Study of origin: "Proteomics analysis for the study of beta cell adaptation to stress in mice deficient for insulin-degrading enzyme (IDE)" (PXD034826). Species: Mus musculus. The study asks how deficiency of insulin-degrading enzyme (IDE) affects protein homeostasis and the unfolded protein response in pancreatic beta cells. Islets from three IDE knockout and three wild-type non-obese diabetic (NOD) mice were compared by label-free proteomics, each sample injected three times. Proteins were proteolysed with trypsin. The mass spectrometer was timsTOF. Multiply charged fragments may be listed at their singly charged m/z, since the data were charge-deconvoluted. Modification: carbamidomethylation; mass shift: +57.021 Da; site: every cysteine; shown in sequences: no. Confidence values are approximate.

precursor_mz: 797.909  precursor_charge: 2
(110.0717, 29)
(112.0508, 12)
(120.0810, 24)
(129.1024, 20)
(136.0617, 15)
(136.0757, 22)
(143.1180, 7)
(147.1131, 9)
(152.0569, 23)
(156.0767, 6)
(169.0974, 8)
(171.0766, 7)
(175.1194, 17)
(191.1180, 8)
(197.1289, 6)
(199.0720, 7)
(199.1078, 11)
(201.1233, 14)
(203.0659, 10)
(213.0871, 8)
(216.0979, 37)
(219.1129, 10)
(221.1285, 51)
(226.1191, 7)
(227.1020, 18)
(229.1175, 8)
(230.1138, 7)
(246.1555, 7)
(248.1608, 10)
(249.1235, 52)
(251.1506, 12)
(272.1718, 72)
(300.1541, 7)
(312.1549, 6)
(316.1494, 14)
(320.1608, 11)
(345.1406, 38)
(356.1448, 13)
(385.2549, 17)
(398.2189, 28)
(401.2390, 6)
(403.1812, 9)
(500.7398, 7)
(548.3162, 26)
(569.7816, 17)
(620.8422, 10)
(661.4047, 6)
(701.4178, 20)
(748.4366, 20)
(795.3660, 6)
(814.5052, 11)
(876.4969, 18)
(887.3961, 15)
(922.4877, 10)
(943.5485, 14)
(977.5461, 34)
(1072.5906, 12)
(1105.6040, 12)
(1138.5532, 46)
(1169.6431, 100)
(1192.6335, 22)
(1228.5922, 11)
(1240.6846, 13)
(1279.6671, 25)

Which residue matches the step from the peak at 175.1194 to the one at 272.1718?
The residue mass of proline (P) is 97.0528, which matches the gap of 97.0524.

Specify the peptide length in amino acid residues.
14 residues.

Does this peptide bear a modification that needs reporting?
Modifications to report: none.

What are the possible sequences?
  SDISSQTQSIYIPR [99%]

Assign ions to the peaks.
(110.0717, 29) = none
(112.0508, 12) = none
(120.0810, 24) = none
(129.1024, 20) = none
(136.0617, 15) = none
(136.0757, 22) = imm(Y)
(143.1180, 7) = none
(147.1131, 9) = none
(152.0569, 23) = none
(156.0767, 6) = none
(169.0974, 8) = none
(171.0766, 7) = none
(175.1194, 17) = y_1
(191.1180, 8) = none
(197.1289, 6) = none
(199.0720, 7) = none
(199.1078, 11) = none
(201.1233, 14) = none
(203.0659, 10) = b_2
(213.0871, 8) = none
(216.0979, 37) = none
(219.1129, 10) = none
(221.1285, 51) = none
(226.1191, 7) = none
(227.1020, 18) = none
(229.1175, 8) = none
(230.1138, 7) = none
(246.1555, 7) = none
(248.1608, 10) = none
(249.1235, 52) = none
(251.1506, 12) = none
(272.1718, 72) = y_2
(300.1541, 7) = none
(312.1549, 6) = none
(316.1494, 14) = b_3
(320.1608, 11) = none
(345.1406, 38) = none
(356.1448, 13) = none
(385.2549, 17) = y_3
(398.2189, 28) = none
(401.2390, 6) = none
(403.1812, 9) = b_4
(500.7398, 7) = none
(548.3162, 26) = y_4
(569.7816, 17) = none
(620.8422, 10) = none
(661.4047, 6) = y_5
(701.4178, 20) = none
(748.4366, 20) = y_6
(795.3660, 6) = none
(814.5052, 11) = none
(876.4969, 18) = y_7
(887.3961, 15) = none
(922.4877, 10) = none
(943.5485, 14) = none
(977.5461, 34) = y_8
(1072.5906, 12) = none
(1105.6040, 12) = y_9
(1138.5532, 46) = none
(1169.6431, 100) = none
(1192.6335, 22) = y_10
(1228.5922, 11) = none
(1240.6846, 13) = none
(1279.6671, 25) = y_11

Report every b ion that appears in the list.
b2, b3 and b4.

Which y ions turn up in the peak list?
y1, y2, y3, y4, y5, y6, y7, y8, y9, y10 and y11.